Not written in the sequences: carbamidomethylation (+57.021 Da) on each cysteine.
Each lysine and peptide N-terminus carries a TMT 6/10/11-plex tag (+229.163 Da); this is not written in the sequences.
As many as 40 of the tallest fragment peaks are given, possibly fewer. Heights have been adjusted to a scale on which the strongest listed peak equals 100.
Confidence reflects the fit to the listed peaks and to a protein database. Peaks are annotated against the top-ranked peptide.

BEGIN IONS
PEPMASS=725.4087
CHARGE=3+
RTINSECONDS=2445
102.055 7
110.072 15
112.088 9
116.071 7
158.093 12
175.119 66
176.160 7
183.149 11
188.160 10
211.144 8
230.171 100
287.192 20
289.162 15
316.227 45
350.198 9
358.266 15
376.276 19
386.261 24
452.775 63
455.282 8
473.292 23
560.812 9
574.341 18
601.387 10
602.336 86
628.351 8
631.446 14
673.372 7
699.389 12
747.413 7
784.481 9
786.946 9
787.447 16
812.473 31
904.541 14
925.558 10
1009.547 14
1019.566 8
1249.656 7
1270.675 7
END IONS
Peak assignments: Imm-E 102.055; Imm-R-NH3 112.088; y1-NH3 158.093; y1 175.119; int. PL-CO 183.149; int. PL 211.144; intact tag 230.171; b1 287.192; y3++ 316.227; a2 358.266; b2 386.261; y6++ 452.775; b3-H2O 455.282; b3 473.292; y8++ 560.812; a4 574.341; b4 602.336; y3 631.446; b5 699.389; a6 784.481; y12++ 786.946; y12++ iso1 787.447; b6 812.473; y6 904.541; b7 925.558; y7 1019.566; y9 1249.656; b10 1270.675
Sequence: GVSEPLLETDTGDKVR (prob. 99%)
Modifications: only the fixed ones
Molecular formula: C88[13C]8H162N22[15N]2O32
Bonds covered: 12 of 15
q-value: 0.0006
Protein's organism: Mus musculus
Measured neutral mass: 2173.204 Da

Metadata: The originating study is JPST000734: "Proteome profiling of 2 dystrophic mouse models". Organism(s): Mus musculus. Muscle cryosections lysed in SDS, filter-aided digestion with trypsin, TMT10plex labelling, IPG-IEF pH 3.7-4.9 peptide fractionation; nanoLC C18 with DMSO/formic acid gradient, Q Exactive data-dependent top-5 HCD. Experimental condition: strain: C57BL/6 background; material: tibialis anterior muscle; health: mixed: healthy and Duchenne muscular dystrophy models; time: 16 weeks of age; multiplexed genotypes: wild type, mdx, mdx52 (3 mice each); fraction: IEF fraction 38. Digested with trypsin. MS2 spectra: HCD, acquired on Q Exactive.